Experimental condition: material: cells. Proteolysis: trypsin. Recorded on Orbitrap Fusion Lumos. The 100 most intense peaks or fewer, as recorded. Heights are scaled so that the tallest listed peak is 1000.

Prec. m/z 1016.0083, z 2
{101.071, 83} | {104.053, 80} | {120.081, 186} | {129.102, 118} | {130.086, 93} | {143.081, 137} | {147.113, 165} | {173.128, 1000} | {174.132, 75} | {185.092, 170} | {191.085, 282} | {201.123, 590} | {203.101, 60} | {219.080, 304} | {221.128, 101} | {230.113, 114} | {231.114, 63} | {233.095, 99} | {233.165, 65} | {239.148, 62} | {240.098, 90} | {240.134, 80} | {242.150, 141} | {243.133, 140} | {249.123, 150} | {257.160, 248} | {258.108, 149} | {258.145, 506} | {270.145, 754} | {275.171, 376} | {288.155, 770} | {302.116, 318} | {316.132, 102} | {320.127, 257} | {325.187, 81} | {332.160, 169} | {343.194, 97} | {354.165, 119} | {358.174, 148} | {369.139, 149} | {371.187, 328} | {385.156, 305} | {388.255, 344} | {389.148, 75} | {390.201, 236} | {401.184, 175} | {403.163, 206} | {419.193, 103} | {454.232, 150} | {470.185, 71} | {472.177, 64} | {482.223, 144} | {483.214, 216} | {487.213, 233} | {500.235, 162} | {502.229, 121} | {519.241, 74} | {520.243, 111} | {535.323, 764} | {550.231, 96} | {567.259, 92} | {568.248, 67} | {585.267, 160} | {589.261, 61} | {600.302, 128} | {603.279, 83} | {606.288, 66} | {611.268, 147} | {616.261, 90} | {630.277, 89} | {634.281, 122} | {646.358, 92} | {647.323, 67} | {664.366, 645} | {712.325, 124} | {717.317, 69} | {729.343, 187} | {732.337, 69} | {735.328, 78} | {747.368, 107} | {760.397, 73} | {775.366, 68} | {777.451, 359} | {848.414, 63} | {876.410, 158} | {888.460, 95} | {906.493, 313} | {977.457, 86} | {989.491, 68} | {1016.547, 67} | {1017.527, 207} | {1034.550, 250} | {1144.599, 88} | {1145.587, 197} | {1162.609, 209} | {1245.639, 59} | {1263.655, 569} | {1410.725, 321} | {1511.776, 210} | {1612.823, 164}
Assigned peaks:
101.07: imm(Q)
104.05: imm(M)
120.08: imm(F)
129.10: y1-18
130.09: y1-17
147.11: y1
173.13: a2
174.13: a2 iso1
185.09: int(TT-18)
191.09: int(SM-28)
201.12: b2
203.10: int(TT)
219.08: int(SM)
221.13: int(TF-28)
230.11: int(TQ)
231.11: int(TF-18)
233.10: int(MT)
240.10: int(QE-18)
242.15: int(LQ)
243.13: int(EI)
249.12: int(TF)
257.16: y2-18
258.11: int(QE)
258.15: y2-17
270.15: b3-18
275.17: y2
288.16: b3
302.12: int(SMT-18)
320.13: int(SMT)
358.17: int(TQQ)
388.26: y3
390.20: int(IEF)
401.18: b4-18
419.19: b4
487.21: int(TQQE)
500.24: int(QEIE)
502.23: b5-18
519.24: int(EIEF)
520.24: b5
535.32: y4
603.28: b6-18
646.36: y5-18
664.37: y5
777.45: y6
906.49: y7
1034.55: y8
1144.60: y9-18
1145.59: y9-17
1162.61: y9
1245.64: y10-18
1263.66: y10
1410.73: y11
1511.78: y12
1612.82: y13
Proposed sequence: SISMTTFTQQEIEFLQK
Match confidence: 99%
Calculated mass: 2030.0030 Da
Error: -0.5 ppm
Backbone bonds with an ion: 15 of 16
Neutral mass: 2030.002 Da
Residues the ladder does not order: S1-I2